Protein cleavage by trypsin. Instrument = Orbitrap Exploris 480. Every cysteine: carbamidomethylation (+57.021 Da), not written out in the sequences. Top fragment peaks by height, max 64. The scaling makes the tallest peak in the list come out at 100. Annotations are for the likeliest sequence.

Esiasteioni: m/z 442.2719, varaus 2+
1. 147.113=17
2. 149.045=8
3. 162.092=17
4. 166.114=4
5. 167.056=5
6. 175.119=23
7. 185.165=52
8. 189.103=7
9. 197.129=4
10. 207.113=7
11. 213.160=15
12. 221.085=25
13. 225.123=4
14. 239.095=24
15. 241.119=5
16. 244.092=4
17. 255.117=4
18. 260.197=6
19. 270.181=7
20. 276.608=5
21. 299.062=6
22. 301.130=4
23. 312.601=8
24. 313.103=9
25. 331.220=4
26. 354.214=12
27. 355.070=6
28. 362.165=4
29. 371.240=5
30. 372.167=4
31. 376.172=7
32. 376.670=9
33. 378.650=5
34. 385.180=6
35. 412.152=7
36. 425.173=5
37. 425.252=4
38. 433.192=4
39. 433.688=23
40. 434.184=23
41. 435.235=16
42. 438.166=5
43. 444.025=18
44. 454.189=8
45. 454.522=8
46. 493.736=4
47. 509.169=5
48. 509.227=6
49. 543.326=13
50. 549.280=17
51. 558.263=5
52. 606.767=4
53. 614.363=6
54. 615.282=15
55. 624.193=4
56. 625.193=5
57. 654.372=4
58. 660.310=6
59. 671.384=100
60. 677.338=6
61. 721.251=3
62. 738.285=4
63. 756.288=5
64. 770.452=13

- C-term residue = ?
  Residue: arginine (R).

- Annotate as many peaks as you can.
  175.119: y1 +R, 371.240: y3 +PV, 543.326: y5 +TA, 614.363: y6 +A, 671.384: y7 +G, 770.452: y8 +V, 213.160: b2 +IV, 270.181: b3 +G, 354.214: y3-NH3, 425.252: y4-NH3, 185.165: a2

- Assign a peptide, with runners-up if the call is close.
  1. IVGATAPVR - 0.99

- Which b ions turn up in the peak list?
  b2 and b3.

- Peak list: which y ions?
  y1, y3, y5, y6, y7 and y8.